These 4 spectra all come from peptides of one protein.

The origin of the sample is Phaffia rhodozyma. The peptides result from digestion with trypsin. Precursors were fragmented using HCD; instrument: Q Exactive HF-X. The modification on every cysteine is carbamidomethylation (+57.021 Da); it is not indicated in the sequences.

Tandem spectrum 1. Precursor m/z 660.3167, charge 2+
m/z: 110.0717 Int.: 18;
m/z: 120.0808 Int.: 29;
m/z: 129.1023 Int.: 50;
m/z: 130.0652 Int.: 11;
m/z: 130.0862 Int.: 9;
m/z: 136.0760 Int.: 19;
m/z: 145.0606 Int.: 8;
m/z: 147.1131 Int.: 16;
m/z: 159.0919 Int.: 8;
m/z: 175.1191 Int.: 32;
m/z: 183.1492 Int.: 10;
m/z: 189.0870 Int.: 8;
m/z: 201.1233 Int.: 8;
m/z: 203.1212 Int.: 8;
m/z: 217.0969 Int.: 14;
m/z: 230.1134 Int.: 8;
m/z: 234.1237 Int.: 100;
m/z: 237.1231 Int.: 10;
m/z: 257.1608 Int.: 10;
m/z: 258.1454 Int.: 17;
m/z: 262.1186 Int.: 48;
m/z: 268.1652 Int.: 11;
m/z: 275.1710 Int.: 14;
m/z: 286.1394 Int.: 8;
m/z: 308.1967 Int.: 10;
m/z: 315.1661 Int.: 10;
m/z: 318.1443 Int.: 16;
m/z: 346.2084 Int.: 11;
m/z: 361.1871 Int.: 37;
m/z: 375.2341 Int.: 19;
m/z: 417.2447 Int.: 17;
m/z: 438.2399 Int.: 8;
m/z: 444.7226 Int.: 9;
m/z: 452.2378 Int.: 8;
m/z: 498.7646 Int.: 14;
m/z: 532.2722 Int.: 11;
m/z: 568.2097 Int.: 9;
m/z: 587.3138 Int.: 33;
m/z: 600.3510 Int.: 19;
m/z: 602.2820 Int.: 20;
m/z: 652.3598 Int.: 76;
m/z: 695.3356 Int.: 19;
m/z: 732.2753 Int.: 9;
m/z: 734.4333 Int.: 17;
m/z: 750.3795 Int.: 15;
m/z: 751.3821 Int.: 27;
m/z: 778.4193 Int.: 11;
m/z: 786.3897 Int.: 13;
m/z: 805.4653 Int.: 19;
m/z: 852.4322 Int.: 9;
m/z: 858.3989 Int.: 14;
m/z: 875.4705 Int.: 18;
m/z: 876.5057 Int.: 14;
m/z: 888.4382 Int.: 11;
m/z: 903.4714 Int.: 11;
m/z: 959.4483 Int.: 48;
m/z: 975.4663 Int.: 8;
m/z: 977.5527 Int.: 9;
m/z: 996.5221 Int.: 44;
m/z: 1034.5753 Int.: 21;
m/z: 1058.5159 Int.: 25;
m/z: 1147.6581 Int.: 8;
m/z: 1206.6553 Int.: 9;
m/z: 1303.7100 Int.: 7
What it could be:
1. NFVTYYDAAQK	99%
Peak annotations:
y1	147.1131
y2	275.1710
y3	346.2084
y4	417.2447
y5	532.2722
y6	695.3356
y7	858.3989
y8	959.4483
y9	1058.5159
b2	262.1186
b3	361.1871
y1-18	129.1023
y1-17	130.0862
y2-18	257.1608
y2-17	258.1454
a2	234.1237
imm F	120.0808
imm Y	136.0760

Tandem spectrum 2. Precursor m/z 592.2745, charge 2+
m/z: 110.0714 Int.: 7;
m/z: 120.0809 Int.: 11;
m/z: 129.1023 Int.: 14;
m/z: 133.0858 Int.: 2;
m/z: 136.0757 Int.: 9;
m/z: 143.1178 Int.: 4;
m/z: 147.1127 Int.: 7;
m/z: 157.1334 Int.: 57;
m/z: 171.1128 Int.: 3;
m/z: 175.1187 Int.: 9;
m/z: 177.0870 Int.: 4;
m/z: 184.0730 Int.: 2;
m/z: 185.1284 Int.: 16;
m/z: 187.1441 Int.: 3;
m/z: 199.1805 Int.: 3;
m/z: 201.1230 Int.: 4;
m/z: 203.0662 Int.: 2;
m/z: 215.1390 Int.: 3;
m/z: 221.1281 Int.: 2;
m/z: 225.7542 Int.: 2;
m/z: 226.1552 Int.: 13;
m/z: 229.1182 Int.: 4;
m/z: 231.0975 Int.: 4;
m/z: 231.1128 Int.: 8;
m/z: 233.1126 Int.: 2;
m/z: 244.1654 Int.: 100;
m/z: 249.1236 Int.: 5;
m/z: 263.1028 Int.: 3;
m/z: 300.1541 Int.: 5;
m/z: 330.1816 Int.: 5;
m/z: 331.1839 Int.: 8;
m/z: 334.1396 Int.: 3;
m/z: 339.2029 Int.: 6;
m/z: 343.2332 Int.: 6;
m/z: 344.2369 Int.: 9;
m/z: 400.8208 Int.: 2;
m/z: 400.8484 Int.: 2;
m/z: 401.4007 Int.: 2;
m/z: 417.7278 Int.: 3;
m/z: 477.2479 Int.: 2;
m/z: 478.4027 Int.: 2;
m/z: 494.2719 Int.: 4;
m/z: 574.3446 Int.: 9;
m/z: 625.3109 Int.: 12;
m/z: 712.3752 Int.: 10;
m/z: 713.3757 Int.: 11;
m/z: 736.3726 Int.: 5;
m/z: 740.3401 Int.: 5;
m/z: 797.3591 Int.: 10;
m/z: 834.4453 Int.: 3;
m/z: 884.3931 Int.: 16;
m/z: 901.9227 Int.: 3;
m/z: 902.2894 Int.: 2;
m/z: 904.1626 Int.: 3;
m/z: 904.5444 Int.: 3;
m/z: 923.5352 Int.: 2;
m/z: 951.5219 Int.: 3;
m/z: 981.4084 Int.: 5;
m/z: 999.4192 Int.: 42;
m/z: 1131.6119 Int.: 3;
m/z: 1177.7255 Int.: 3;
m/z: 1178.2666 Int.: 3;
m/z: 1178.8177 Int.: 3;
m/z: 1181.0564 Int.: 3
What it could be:
1. AIDSGDMTFAR	99%
Peak annotations:
y1	175.1187
y4	494.2719
y5	625.3109
y6	740.3401
y7	797.3591
y8	884.3931
y9	999.4192
b2	185.1284
b3	300.1541
y4-17	477.2479
y9-18	981.4084
a2	157.1334
imm F	120.0809

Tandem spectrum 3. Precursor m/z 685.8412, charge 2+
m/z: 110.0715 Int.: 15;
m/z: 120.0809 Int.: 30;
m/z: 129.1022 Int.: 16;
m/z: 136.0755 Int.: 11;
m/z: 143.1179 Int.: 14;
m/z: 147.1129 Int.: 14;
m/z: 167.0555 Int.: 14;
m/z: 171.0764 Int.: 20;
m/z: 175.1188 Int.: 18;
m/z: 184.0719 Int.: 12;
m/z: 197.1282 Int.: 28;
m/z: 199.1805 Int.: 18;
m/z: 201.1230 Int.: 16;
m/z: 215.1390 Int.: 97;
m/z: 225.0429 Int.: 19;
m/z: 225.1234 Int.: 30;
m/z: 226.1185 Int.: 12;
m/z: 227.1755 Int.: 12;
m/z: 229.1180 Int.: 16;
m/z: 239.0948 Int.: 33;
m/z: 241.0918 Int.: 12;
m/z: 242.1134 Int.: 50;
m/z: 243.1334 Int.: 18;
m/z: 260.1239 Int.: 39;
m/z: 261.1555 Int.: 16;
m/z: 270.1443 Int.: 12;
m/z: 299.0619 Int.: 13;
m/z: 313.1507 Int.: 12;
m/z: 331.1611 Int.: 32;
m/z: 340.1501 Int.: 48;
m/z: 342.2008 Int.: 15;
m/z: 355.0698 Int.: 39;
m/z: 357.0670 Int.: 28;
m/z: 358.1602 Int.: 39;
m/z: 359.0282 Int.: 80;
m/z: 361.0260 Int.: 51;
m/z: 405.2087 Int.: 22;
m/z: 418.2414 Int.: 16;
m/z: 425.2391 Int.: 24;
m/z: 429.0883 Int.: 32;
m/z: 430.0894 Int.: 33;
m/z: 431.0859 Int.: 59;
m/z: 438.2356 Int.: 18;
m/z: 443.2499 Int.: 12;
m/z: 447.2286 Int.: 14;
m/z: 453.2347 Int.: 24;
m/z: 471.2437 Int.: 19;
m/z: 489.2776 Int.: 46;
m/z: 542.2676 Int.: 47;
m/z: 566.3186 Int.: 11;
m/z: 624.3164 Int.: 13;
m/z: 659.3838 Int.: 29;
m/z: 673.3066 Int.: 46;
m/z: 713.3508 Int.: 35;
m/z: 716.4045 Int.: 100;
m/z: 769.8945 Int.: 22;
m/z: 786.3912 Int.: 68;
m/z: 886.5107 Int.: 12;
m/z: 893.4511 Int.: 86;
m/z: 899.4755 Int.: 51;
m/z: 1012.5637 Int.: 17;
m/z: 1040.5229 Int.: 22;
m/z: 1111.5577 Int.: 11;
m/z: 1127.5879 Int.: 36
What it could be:
1. STAAFPTAWYQK	99%
Peak annotations:
y1	147.1129
y3	438.2356
y4	624.3164
y7	893.4511
y7^2	447.2286
y8	1040.5229
y9	1111.5577
b3	260.1239
b4	331.1611
y1-18	129.1022
b2-18	171.0764
b3-18	242.1134
b4-18	313.1507
imm F	120.0809
imm Y	136.0755

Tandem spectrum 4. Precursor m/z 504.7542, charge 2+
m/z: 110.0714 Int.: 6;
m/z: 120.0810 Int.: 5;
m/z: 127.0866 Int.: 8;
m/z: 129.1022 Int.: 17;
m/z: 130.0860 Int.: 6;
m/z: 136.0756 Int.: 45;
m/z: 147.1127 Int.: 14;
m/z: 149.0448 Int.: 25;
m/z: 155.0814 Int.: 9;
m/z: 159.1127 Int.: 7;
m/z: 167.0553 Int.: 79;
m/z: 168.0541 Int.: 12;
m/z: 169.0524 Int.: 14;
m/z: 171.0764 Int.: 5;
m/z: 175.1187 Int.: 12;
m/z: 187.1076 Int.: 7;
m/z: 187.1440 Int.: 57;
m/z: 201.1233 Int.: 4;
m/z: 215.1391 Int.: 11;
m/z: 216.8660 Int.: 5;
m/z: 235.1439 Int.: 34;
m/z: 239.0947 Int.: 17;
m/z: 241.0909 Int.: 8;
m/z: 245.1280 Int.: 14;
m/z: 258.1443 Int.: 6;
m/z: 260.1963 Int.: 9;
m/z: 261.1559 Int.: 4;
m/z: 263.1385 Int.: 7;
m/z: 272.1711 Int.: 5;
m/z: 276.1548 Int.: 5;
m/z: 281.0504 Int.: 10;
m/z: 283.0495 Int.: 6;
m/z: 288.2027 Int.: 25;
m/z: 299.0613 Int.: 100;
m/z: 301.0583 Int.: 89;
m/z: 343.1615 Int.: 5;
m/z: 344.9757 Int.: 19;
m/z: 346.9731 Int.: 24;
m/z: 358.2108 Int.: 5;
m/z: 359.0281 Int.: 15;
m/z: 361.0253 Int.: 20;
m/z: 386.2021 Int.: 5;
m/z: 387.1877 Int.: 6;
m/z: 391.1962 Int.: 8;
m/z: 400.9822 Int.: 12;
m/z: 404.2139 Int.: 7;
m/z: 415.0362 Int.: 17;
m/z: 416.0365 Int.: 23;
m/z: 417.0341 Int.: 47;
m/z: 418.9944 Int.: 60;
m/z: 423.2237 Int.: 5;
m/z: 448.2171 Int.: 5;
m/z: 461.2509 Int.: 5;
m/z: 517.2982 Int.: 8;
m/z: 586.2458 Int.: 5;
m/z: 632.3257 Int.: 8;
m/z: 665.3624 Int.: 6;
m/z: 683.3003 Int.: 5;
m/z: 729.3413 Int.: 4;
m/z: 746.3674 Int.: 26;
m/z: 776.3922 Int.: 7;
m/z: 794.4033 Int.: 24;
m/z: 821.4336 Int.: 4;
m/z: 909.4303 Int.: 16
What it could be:
1. VYNDIQEK	99%
Peak annotations:
y1	147.1127
y2	276.1548
y3	404.2139
y4	517.2982
y5	632.3257
y6	746.3674
y7	909.4303
b2	263.1385
y1-18	129.1022
y1-17	130.0860
y2-18	258.1443
y3-18	386.2021
y3-17	387.1877
y6-17	729.3413
b2-18	245.1280
a2	235.1439
imm Y	136.0756

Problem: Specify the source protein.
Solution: V-type proton ATPase catalytic subunit A (A0A0F7SJ71).

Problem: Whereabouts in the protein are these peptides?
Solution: STAAFPTAWYQK (62-73), NFVTYYDAAQK (776-786), AIDSGDMTFAR (787-797), VYNDIQEK (831-838).

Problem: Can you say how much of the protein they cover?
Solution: Residues covered: 42; residues in the protein: 844; coverage: 5%.